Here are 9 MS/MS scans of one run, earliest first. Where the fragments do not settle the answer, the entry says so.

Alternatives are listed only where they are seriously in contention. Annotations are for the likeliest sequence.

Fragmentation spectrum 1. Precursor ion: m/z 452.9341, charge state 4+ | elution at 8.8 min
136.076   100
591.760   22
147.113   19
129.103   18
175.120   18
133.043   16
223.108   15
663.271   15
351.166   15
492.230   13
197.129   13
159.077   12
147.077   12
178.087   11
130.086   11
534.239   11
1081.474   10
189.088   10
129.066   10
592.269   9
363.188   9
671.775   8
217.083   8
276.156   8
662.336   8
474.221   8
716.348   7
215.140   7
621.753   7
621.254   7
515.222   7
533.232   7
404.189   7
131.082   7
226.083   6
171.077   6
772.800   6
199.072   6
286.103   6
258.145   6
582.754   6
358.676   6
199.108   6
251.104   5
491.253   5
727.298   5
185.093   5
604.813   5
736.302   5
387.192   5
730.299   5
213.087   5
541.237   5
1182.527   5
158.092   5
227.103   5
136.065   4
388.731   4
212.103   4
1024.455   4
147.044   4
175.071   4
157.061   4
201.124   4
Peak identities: nothing assigned
Candidates, best first: unknown

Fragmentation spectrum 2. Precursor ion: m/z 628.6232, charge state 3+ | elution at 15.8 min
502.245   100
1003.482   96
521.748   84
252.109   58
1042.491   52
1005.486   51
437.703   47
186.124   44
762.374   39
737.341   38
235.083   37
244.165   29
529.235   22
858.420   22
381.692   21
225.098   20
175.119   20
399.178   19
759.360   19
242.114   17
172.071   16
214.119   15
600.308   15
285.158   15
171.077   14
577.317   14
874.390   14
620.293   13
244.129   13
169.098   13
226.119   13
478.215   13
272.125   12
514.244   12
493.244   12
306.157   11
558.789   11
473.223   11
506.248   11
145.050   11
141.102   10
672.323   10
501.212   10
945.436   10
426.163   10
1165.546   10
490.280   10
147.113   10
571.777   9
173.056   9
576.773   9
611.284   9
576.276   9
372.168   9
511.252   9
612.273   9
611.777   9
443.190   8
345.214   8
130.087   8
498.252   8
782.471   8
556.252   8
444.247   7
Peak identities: y1 +R (175.119), y9 (945.436), y9++ (473.223), y10 +P (1042.491), y10++ (521.748), b2 +AP (169.098), b3 +G (226.119), a2 (141.102)
Candidates, best first:
* APGSPWM[Oxidation]VPGDVAM[Oxidation]SGHR - uncertain

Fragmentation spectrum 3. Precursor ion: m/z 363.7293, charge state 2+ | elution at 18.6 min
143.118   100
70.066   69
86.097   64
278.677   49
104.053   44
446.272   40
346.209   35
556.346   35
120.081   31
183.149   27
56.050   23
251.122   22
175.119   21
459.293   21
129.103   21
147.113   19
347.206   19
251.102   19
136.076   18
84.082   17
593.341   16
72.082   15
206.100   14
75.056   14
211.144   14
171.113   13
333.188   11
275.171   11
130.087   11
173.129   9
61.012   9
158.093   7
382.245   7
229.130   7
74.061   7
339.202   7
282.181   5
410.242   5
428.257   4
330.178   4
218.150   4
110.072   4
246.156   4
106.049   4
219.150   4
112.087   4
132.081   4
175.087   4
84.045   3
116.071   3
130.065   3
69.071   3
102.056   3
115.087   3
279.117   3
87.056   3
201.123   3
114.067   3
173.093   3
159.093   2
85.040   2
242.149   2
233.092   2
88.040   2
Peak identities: y1 +K (147.113), y2 +A (218.150), y3 +G (275.171), y4 +A (346.209), y5 +L (459.293), y6 +P (556.346), y6++ (278.677), b2 +GI (171.113), y1-H2O (129.103), y1-NH3 (130.087), y2-NH3 (201.123), a2 (143.118), internal IP-CO (183.149), internal IP (211.144), internal LAG (242.149), internal PLA (282.181), internal PLAG (339.202), internal PLAGA (410.242), imm. P (70.066), imm. K-NH3 (84.082), imm. L/I (86.097)
Candidates, best first:
* GIPLAGAK - probable
Molecular formula: C33H59N9O9; Precursor error: +0.6 ppm; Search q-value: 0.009

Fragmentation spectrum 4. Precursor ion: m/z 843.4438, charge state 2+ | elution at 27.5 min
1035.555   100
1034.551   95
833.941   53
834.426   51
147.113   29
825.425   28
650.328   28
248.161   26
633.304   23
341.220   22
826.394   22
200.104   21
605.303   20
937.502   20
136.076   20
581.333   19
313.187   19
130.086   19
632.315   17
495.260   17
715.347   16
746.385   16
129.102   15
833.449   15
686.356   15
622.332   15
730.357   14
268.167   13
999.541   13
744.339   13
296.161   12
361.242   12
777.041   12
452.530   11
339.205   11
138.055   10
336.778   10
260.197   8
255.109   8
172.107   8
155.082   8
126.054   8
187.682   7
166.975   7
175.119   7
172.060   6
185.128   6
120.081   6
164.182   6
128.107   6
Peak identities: nothing assigned
Candidates, best first: not identified

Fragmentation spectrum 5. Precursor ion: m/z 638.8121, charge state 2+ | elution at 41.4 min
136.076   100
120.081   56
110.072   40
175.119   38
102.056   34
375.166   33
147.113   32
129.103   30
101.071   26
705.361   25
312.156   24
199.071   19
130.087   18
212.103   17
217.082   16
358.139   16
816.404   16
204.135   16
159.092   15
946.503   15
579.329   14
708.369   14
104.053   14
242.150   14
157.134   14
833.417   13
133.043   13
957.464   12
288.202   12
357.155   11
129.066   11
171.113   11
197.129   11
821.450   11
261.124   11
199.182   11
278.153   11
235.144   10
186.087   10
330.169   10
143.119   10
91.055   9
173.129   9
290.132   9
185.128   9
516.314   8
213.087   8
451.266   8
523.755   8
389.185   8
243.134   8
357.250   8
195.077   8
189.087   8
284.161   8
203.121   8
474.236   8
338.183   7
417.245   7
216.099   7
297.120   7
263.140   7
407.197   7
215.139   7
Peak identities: nothing assigned
Candidates, best first: no reliable match

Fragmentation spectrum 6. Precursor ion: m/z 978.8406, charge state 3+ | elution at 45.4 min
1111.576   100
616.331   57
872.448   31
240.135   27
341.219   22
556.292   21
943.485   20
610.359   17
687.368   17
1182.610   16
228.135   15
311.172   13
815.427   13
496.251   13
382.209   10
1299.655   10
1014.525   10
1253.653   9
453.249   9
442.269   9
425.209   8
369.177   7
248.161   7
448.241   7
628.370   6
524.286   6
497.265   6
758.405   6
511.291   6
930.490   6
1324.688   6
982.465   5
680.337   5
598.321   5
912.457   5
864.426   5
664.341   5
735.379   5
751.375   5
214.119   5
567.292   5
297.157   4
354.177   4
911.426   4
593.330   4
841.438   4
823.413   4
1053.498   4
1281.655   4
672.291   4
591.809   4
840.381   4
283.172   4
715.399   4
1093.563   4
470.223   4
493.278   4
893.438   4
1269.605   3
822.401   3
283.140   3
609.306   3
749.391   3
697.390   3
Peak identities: nothing assigned
Candidates, best first: none found
A peptide near this m/z would explain some peaks: NLITSVSSGAGSGPAPAAAAAAPAAGGAAPAAETK [z=3] - b2 (228.135), y2 (248.161), b3 (341.219), b4 (442.269), y4 (448.241), y6 (616.331), b6 (628.370), y7 (687.368), b7 (715.399), y8 (758.405), y9 (815.427), y10 (872.448), b10 (930.490), y11 (943.485), y12 (1014.525), y13 (1111.576), y14 (1182.610), y15 (1253.653), b15 (1299.655), y16 (1324.688)

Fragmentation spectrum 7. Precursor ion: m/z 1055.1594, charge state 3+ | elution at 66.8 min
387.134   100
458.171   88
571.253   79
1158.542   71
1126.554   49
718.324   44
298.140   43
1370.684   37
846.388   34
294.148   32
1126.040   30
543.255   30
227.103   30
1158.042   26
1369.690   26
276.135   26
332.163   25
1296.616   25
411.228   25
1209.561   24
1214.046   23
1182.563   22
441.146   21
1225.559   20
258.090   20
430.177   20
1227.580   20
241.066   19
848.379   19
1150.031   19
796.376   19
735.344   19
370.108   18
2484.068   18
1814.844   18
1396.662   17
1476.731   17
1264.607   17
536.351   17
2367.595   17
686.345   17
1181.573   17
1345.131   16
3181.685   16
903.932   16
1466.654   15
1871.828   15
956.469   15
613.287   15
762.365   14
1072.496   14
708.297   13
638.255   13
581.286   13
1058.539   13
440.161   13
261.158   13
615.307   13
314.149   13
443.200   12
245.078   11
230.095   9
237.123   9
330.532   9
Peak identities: nothing assigned
Candidates, best first: no confident match

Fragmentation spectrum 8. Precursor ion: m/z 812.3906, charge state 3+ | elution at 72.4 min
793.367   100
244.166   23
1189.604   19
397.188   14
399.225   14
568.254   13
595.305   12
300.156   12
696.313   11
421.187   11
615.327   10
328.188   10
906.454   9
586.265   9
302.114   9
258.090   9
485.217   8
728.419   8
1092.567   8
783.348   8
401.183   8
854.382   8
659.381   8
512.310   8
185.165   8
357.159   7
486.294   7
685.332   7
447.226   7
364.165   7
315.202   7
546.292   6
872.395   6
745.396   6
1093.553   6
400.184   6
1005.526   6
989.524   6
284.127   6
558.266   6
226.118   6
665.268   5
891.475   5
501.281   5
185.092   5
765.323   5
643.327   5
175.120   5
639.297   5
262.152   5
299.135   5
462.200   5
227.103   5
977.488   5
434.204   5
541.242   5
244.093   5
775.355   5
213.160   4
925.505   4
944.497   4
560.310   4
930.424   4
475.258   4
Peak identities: nothing assigned
Candidates, best first: none found
A peptide near this m/z would explain some peaks: VLDALFPC[Carbamidomethyl]VQGGTTAIPGAFGC[Carbamidomethyl]GK [z=3] - b2 (213.160), b3 (328.188), y3 (364.165), b4 (399.225), y4 (421.187), b5 (512.310), y5 (568.254), b6 (659.381), y7 (696.313), y8 (793.367), y9 (906.454), y10 (977.488)

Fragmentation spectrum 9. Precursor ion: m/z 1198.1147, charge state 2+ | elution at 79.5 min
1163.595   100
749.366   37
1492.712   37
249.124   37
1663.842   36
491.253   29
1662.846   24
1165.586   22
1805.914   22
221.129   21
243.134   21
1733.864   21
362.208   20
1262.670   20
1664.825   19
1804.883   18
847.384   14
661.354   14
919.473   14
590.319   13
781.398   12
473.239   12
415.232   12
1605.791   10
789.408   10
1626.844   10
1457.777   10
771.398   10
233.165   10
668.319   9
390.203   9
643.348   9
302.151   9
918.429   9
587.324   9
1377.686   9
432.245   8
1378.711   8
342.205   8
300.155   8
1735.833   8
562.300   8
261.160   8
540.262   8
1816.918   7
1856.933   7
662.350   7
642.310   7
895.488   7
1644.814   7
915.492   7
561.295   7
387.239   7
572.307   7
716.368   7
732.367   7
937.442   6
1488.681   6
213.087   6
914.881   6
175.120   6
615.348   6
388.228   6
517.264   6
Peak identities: nothing assigned
Candidates, best first: not identified

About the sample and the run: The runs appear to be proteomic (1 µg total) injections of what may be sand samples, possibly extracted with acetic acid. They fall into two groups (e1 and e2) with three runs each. Enzymatic digestion was performed using trypsin. These are HCD spectra.